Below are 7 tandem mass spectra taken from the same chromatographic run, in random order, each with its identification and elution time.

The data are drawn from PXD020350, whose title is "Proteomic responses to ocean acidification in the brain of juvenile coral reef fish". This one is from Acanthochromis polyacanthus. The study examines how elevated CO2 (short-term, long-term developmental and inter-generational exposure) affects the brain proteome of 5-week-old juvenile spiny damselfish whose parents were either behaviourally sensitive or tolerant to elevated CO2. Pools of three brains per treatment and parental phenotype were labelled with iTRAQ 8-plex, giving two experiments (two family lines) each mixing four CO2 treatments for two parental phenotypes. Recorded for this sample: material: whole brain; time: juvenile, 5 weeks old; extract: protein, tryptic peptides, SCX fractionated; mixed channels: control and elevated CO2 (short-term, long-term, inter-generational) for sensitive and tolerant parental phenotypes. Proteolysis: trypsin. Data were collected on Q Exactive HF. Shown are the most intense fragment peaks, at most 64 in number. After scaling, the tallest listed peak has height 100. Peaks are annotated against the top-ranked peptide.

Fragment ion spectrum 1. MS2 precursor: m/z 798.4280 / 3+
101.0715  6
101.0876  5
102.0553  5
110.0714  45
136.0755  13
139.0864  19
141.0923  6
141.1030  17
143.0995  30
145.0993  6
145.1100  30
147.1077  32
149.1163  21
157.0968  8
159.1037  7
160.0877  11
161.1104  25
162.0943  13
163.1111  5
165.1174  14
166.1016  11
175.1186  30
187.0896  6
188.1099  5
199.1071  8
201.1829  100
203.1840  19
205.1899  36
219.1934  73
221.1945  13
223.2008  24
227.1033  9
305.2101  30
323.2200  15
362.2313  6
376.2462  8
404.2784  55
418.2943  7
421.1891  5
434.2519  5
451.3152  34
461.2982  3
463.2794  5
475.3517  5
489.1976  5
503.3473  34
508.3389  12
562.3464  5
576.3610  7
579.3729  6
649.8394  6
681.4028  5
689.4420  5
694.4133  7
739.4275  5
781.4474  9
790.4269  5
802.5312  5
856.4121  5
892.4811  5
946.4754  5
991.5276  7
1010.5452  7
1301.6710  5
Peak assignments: Imm-Q at 101.0715, Imm-E at 102.0553, Imm-H at 110.0714, intact tag at 305.2101, b1 at 404.2784, y1 at 451.3152, a2 at 475.3517, int PEFD at 489.1976, b2 at 503.3473, y2 at 508.3389, y3 at 694.4133, y4 at 781.4474, y5-NH3 at 892.4811, b6 at 991.5276, y6 at 1010.5452, y9 at 1301.6710
Peptide: (+304.21)-VVPEFDTPGHTQSWGK(+304.21), 99%
Recorded at 24.7 min

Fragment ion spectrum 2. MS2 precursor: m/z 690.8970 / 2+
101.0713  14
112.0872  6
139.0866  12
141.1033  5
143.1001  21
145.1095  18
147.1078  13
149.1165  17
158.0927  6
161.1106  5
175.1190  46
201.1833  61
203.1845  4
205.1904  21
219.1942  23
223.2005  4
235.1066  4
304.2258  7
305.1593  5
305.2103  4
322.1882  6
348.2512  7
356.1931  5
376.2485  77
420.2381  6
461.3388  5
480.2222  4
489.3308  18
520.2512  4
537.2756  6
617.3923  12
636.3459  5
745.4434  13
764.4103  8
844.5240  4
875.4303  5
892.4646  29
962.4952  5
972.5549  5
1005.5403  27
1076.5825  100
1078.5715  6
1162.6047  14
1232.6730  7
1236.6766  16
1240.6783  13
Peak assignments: Imm-Q at 101.0713, Imm-R-NH3 at 112.0872, y1-NH3 at 158.0927, y1 at 175.1190, int SF at 235.1066, y2-NH3 at 305.1593, intact tag at 305.2103, y2 at 322.1882, a1 at 348.2512, int QQV at 356.1931, b1 at 376.2485, a2 at 461.3388, b2 at 489.3308, y4-NH3 at 520.2512, y4 at 537.2756, b3 at 617.3923, y5 at 636.3459, b4 at 745.4434, y6 at 764.4103, b5 at 844.5240, y7-NH3 at 875.4303, y7 at 892.4646, y8 at 1005.5403
Peptide: (+304.21)-AIQQVQSFR, 99%
Recorded at 20.4 min

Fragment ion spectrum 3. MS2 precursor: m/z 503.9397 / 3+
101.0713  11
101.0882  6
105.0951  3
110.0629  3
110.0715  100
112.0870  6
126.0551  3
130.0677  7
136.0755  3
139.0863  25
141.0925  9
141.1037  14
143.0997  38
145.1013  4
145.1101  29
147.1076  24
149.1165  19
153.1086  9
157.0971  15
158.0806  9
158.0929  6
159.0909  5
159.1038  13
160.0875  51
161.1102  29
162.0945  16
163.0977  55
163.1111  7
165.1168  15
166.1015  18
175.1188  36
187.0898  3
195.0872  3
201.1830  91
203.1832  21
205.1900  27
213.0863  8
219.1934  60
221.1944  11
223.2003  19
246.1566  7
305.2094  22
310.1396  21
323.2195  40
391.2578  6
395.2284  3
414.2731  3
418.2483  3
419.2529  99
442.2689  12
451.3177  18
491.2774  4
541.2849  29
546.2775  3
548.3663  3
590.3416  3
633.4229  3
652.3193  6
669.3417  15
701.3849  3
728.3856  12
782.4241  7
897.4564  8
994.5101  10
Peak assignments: Imm-Q at 101.0713, Imm-H at 110.0715, Imm-R-NH3 at 112.0870, y1-NH3 at 158.0929, y1 at 175.1188, y2 at 246.1566, int PPD at 310.1396, a1 at 391.2578, b1 at 419.2529, y5 at 541.2849, y10²⁺ at 546.2775, y6-NH3 at 652.3193, y6 at 669.3417, b4 at 728.3856, y7 at 782.4241, y8 at 897.4564, y9 at 994.5101
Peptide: (+304.21)-NPPDIQGTHAR, 99%
Recorded at 9.6 min

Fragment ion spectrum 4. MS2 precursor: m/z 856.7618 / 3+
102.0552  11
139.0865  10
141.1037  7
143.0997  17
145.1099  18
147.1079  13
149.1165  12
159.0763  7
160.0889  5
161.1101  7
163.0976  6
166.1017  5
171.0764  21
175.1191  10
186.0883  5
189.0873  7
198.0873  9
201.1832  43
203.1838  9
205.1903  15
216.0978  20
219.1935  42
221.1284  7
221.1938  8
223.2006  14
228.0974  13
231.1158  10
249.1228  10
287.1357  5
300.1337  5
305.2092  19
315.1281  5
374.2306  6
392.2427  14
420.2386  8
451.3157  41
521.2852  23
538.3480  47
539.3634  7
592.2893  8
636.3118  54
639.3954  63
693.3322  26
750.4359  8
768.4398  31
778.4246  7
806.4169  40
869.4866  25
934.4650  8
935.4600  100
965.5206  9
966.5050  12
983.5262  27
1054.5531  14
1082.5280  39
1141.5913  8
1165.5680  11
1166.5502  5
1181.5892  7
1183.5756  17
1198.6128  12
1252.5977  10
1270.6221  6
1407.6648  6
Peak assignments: Imm-E at 102.0552, int GSA-H2O at 198.0873, int GSA at 216.0978, int ANT at 287.1357, intact tag at 305.2092, b1 at 392.2427, y1 at 451.3157, b2 at 521.2852, y2 at 538.3480, y3 at 639.3954, y4 at 768.4398, y5 at 869.4866, b6 at 934.4650, y6-H2O at 965.5206, y6-NH3 at 966.5050, y6 at 983.5262, y7 at 1054.5531, y8 at 1141.5913, b8-NH3 at 1165.5680, y9-NH3 at 1181.5892, y9 at 1198.6128, b9-NH3 at 1252.5977
Peptide: (+304.21)-SENGLEFTSTGSANTETSK(+304.21), 90%
Recorded at 21.0 min

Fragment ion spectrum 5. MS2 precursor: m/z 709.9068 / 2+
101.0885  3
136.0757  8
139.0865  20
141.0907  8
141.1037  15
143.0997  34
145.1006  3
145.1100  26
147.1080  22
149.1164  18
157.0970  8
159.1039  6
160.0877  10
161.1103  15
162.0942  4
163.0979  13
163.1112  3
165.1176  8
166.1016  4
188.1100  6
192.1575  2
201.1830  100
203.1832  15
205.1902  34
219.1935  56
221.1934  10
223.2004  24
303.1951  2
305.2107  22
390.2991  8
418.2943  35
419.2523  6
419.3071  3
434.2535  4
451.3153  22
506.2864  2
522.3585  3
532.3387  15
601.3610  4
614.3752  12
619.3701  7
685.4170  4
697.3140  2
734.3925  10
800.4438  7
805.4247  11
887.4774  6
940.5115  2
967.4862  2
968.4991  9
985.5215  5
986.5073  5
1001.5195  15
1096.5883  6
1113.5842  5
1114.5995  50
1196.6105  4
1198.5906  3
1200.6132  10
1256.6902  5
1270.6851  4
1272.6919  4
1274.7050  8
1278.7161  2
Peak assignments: Imm-Y at 136.0757, intact tag at 305.2107, a1 at 390.2991, b1 at 418.2943, y1 at 451.3153, b2 at 532.3387, b3-H2O at 601.3610, y2 at 614.3752, b3 at 619.3701, y4 at 800.4438, b5 at 805.4247, y5 at 887.4774, b6 at 968.4991, y6 at 1001.5195
Peptide: (+304.21)-LNSGEYK(+304.21), 99%
Recorded at 15.3 min

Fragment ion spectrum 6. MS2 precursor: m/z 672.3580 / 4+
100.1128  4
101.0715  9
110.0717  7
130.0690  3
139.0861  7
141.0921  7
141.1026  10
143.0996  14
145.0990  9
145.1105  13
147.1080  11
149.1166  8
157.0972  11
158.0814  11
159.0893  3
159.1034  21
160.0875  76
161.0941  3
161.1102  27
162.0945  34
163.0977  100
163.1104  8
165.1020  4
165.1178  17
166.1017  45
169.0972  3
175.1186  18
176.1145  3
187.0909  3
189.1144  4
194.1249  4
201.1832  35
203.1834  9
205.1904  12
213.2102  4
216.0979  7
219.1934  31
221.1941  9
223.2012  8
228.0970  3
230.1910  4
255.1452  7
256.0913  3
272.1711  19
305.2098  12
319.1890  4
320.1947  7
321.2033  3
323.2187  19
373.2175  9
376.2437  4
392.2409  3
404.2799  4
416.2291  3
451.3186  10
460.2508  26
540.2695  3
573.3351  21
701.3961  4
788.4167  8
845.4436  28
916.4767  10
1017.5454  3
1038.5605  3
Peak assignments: Imm-Q at 101.0715, y1 at 175.1186, y2-NH3 at 255.1452, y2 at 272.1711, intact tag at 305.2098, y3 at 373.2175, b1 at 392.2409, y4 at 460.2508, y5 at 573.3351, y6 at 701.3961, y7 at 788.4167, y8 at 845.4436, y9 at 916.4767, y10 at 1017.5454
Peptide: (+304.21)-SK(+304.21)SPSSTGSANGTAGSQLSTPR, 99%
Recorded at 13.2 min

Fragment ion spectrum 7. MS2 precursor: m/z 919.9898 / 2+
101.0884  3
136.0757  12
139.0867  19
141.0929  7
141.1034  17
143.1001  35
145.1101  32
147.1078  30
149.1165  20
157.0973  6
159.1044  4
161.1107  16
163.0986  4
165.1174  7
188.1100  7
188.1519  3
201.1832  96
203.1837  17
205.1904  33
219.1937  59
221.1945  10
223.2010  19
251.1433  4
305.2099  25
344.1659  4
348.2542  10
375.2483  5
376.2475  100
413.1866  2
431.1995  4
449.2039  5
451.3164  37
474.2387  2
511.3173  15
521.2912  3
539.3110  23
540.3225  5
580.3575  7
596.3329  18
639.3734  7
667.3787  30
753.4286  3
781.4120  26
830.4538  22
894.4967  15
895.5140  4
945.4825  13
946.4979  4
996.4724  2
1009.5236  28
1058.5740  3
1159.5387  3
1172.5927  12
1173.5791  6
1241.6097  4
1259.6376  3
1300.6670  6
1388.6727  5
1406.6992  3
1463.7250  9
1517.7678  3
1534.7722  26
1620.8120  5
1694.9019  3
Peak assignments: Imm-Y at 136.0757, intact tag at 305.2099, a1 at 348.2542, b1 at 376.2475, y1 at 451.3164, a2 at 511.3173, b2 at 539.3110, y2 at 580.3575, b3 at 596.3329, b5 at 781.4120, y4 at 830.4538, b6 at 894.4967, y5 at 945.4825, b7 at 1009.5236, y6 at 1058.5740, b8 at 1172.5927, b9-H2O at 1241.6097, y9 at 1300.6670, b10 at 1388.6727, y10 at 1463.7250
Peptide: (+304.21)-AYGANIDYSEK(+304.21), 99%
Recorded at 19.4 min